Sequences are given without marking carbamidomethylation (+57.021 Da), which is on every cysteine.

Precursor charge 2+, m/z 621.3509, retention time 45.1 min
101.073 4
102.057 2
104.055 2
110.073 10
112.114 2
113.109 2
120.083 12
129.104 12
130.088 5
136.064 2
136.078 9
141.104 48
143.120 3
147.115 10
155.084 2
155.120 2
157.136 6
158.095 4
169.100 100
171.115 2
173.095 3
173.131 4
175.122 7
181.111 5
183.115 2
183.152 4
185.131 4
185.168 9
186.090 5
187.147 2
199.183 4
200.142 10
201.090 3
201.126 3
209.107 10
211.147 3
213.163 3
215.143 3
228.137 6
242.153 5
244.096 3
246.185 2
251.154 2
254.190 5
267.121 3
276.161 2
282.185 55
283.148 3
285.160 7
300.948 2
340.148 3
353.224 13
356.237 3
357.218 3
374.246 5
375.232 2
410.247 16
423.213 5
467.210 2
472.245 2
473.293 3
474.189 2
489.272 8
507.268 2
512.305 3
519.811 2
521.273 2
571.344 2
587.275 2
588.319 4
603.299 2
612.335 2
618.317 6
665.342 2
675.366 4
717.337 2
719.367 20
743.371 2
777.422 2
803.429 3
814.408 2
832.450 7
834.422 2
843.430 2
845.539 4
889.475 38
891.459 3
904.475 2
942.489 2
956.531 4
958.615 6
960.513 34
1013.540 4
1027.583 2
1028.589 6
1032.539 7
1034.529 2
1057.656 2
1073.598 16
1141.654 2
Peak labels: 147.115 y1 +K, 246.185 y2 +V, 374.246 y3 +Q, 489.272 y4 +D, 618.317 y5 +E, 719.367 y6 +T, 832.450 y7 +L, 889.475 y8 +G, 960.513 y9 +A, 1073.598 y10 +L, 169.100 b2 +(+26.02)-AA, 282.185 b3 +L, 353.224 b4 +A, 410.247 b5 +G, 129.104 y1-H2O, 130.088 y1-NH3, 356.237 y3-H2O, 357.218 y3-NH3, 472.245 y4-NH3, 141.104 a2, 254.190 a3, 143.120 internal GL-CO, 157.136 internal AL-CO, 171.115 internal GL, 185.131 internal AL, 187.147 internal LT-CO, 200.142 internal QV-CO, 215.143 internal LT, 228.137 internal QV, 242.153 internal LAG, 244.096 internal DQ, 474.189 internal TEDQ, 101.073 Imm-Q, 102.057 Imm-E
Putative peptide: (+26.02)-AALAGLTEDQVK (90%)
Precursor mass error: +16.8 ppm | Matched intensity: 67% | Cleavages seen: 10 of 11 | Observed mass: 1240.687 Da | Residues whose order the peaks leave open: A1-A2

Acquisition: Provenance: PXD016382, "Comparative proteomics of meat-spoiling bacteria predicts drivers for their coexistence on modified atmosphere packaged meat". Conditions of this sample: material: bacterial cells; medium: meat simulation medium; time: exponential growth phase. The proteins were cleaved with trypsin. These are HCD spectra acquired on Q Exactive HF-X.